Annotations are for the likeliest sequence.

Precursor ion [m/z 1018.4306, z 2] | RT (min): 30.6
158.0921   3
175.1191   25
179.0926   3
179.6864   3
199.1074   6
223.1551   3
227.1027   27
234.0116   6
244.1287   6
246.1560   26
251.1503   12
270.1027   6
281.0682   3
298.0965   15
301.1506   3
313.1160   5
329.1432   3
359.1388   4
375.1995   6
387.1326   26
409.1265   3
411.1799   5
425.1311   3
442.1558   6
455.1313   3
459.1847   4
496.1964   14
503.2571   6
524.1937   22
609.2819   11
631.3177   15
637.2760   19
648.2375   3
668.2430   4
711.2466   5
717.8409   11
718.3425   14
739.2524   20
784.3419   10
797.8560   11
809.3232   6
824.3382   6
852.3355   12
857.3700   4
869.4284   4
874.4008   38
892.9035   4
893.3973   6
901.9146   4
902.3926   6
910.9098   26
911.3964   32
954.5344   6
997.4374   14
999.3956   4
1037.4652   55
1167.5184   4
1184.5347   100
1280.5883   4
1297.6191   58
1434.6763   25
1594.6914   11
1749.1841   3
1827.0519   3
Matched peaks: 175.1191 [y1] | 246.1560 [y2] | 375.1995 [y3] | 503.2571 [y4] | 631.3177 [y5] | 874.4008 [y7] | 1037.4652 [y8] | 1184.5347 [y9] | 1297.6191 [y10] | 1434.6763 [y11] | 717.8409 [y11²⁺] | 1594.6914 [y12] | 797.8560 [y12²⁺] | 910.9098 [y14²⁺] | 313.1160 [b3] | 442.1558 [b4] | 739.2524 [b6] | 852.3355 [b7] | 999.3956 [b8] | 158.0921 [y1-NH3] | 857.3700 [y7-NH3] | 1167.5184 [y9-NH3] | 1280.5883 [y10-NH3] | 902.3926 [y14-NH3²⁺] | 711.2466 [a6] | 824.3382 [a7] | 199.1074 [int PE-CO] | 223.1551 [int HL-CO] | 227.1027 [int PE] | 251.1503 [int HL] | 270.1027 [int C[Carbamidomethyl]H-CO] | 298.0965 [int C[Carbamidomethyl]H] | 329.1432 [int QEA] | 387.1326 [int PEC[Carbamidomethyl]] | 411.1799 [int C[Carbamidomethyl]HL] | 524.1937 [int PEC[Carbamidomethyl]H] | 637.2760 [int PEC[Carbamidomethyl]HL] | 784.3419 [int PEC[Carbamidomethyl]HLF] | 718.3425 [y11²⁺ iso1]
Top candidate: [Carbamyl]-GDPEC[Carbamidomethyl]HLFYNEQQEAR [very high]
Formula: C85H122N26O31S | Explained intensity: 81% | Cleavages seen: 13 of 15 | Species: Homo sapiens | Precursor neutral mass: 2034.847 Da

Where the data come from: The sample derives from Homo sapiens. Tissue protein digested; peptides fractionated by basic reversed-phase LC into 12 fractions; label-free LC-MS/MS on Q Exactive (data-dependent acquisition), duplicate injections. Experimental condition: material: lung tissue; clinical group: lung squamous cell carcinoma tumor; method: label-free LC-MS/MS, Q Exactive, basic reversed-phase fractionation; fraction: bRPLC fraction 01. The protein sample was treated with trypsin for digestion. Dissociation method: HCD.